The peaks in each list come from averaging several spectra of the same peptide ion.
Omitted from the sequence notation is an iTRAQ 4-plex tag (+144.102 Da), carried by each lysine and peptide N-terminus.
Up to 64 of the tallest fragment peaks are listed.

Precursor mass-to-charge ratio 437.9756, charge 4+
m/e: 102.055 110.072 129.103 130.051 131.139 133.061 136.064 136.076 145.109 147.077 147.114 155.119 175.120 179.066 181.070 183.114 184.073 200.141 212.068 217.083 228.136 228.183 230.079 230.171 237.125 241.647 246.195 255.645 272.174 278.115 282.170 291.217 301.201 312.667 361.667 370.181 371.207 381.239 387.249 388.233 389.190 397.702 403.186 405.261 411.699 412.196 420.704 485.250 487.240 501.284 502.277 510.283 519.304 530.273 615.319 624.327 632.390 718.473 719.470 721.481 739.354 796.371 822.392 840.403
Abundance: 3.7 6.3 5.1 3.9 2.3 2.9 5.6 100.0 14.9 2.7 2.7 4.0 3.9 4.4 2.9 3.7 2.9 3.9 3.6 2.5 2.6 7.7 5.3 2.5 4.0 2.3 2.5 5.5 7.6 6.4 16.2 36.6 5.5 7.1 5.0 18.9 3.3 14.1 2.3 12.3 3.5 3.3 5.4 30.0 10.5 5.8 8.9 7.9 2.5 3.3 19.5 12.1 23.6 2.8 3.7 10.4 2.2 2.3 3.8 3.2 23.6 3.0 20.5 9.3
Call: HVENDTYNINNK
Confidence in the match: 99%
Modified residues: only the fixed ones
Formula: C69[13C]6H117N21[15N]2O25
Theoretical neutral mass: 1747.8733 Da
Matched intensity: 77%
Marked peaks: 102.06 [Imm-E], 110.07 [Imm-H], 136.08 [Imm-Y], 145.11 [intact tag], 200.14 [int NI-CO], 217.08 [int DT], 228.14 [int NI], 230.08 [int ND], 255.65 [b3++], 278.12 [int YN], 282.17 [b1], 291.22 [y1], 312.67 [b4++], 361.67 [b5-NH3++], 370.18 [b5++], 381.24 [b2], 387.25 [y2-H2O], 388.23 [y2-NH3], 405.26 [y2], 411.70 [b6-H2O++], 412.20 [b6-NH3++], 420.70 [b6++], 502.28 [y3-NH3], 510.28 [b3], 519.30 [y3], 624.33 [b4], 632.39 [y4], 739.35 [b5], 822.39 [b6-H2O], 840.40 [b6]

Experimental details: This sample is of Plasmodium falciparum origin. Ions fragmented via HCD.